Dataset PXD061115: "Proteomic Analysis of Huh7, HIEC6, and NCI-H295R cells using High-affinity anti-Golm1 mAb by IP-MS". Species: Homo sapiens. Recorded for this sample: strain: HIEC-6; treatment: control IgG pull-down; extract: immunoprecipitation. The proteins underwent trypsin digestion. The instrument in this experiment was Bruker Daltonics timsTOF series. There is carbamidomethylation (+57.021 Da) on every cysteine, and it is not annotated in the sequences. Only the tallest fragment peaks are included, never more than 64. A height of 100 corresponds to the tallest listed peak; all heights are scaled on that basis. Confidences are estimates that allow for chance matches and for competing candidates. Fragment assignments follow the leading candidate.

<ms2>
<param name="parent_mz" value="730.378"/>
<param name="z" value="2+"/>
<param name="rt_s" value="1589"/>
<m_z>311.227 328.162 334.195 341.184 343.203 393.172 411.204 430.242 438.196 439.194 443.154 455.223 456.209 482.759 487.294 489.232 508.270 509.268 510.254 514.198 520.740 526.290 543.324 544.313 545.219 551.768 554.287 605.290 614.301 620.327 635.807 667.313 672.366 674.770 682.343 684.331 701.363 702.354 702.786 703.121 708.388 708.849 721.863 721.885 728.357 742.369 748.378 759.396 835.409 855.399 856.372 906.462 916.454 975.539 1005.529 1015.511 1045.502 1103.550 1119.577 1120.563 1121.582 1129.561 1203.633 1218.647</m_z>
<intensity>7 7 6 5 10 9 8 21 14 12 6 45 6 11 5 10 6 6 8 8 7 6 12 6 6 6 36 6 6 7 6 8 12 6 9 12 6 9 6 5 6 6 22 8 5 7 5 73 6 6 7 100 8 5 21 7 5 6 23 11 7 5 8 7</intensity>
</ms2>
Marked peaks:
ion	m/z
y(8)+	906.46
y(7)+	759.40
b(4)+	455.22
b(5)+	554.29
y(10)+	1119.58
p-NH3++	721.86
y(4)+	430.24
y(9)+	1005.53
b(4)-NH3+	438.20
y(6)+	672.37
b(6)-NH3+	684.33
y(5)+	543.32
y(3)+	343.20
y(11)+	1218.65
internal NVN	328.16
y(7)-NH3+	742.37
y(5)-NH3+	526.29
b(6)+	701.36
b(3)+	341.18
Likeliest peptide: [+26.0157]-TNVNVFSELSAPR - highly likely
Monoisotopic mass: 1458.7467 Da
Matched intensity: 58%
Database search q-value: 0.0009
Protein: Retinoic acid-induced protein 3 (GPRC5A, Q8NFJ5)
Location: 160-172
Species: Homo sapiens